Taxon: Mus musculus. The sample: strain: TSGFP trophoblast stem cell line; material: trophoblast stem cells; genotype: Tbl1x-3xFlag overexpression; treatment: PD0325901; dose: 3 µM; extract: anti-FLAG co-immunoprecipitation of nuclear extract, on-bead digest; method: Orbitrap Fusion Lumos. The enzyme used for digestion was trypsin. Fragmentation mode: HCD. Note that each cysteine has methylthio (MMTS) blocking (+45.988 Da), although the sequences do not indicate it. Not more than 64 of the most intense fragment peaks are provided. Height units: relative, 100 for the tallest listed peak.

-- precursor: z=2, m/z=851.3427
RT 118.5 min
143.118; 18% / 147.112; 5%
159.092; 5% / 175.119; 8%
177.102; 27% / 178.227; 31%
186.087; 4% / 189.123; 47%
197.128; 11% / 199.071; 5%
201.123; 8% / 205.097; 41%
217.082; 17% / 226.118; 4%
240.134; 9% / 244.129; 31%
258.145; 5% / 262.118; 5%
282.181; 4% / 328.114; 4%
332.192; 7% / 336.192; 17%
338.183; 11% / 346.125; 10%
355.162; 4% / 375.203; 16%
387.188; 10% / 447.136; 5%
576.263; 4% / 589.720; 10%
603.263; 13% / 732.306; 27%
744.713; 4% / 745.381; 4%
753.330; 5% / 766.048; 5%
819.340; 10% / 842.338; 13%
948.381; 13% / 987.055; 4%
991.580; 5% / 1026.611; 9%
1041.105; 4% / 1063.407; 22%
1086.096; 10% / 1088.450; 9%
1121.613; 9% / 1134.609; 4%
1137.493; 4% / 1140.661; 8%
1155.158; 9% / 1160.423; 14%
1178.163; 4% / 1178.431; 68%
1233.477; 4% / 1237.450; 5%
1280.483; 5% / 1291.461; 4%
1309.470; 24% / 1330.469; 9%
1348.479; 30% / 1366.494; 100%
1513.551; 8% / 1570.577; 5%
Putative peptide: KEESEESEDDMGFGL
ID confidence: high
Elemental formula: C69H104N16O32S | Theoretical neutral mass: 1700.6723 Da | Precursor mass error: -0.9 ppm | From protein: Large ribosomal subunit protein P1 (Rplp1, P47955) | Protein positions: 98-112 | Precursor neutral mass: 1700.671 Da | Order taken from the database: K1-E2, S4-E5
Peak labels: 189.12 -> y2; 336.19 -> y3; 258.15 -> b2; 387.19 -> b3; 603.26 -> b5; 732.31 -> b6; 819.34 -> b7; 948.38 -> b8; 1063.41 -> b9; 1178.43 -> b10; 589.72 -> b10 2+; 1309.47 -> b11; 1366.49 -> b12; 1513.55 -> b13; 1570.58 -> b14; 375.20 -> y4-H2O; 240.13 -> b2-H2O; 1160.42 -> b10-H2O; 1291.46 -> b11-H2O; 1348.48 -> b12-H2O; 842.34 -> prec-H2O 2+; 177.10 -> internal GF-CO; 199.07 -> internal ES-H2O; 205.10 -> internal GF; 217.08 -> internal ES; 262.12 -> internal GFG; 328.11 -> internal EES-H2O; 346.13 -> internal EES; 447.14 -> internal SEDD